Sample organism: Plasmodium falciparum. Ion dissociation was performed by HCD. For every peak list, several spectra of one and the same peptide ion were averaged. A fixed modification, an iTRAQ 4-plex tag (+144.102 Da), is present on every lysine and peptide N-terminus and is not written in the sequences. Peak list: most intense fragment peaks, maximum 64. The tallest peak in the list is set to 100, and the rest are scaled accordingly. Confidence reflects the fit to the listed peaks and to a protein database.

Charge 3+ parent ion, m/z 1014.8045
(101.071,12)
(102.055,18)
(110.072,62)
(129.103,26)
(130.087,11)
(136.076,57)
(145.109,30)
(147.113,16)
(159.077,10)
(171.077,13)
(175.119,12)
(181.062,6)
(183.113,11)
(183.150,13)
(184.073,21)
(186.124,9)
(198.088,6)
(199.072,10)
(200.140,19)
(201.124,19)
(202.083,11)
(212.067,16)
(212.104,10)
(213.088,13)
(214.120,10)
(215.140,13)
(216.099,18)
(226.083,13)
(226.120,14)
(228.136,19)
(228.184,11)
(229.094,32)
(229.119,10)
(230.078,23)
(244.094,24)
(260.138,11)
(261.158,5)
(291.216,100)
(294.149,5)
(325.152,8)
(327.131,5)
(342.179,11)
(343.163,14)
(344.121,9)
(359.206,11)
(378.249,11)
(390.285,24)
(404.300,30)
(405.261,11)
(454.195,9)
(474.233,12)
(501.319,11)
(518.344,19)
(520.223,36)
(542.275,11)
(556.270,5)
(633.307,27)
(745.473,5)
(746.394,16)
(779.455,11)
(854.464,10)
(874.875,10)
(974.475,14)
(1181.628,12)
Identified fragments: 291.216 (y1), 390.285 (y2), 518.344 (y3), 745.473 (y5), 1181.628 (y9), 520.223 (b3), 633.307 (b4), 746.394 (b5), 974.475 (b7), 556.270 (b8 2+), 501.319 (y3-NH3), 342.179 (internal INN), 344.121 (internal GDNG), 101.071 (Imm-Q), 102.055 (Imm-E), 110.072 (Imm-H), 136.076 (Imm-Y), 145.109 (whole tag)
Peptide matches: {"MEDLINNHFDDSGDNGSYENIQVK": "90%"}
Mods: only the fixed ones; Molecular formula: C123[13C]6H196N34[15N]2O47S; Monoisotopic mass: 3041.3916 Da; Intensity explained: 43%; Bonds covered: 10 of 23; Order not shown by the fragments: M1-D3, F9-N15, G16-E19, N20-I21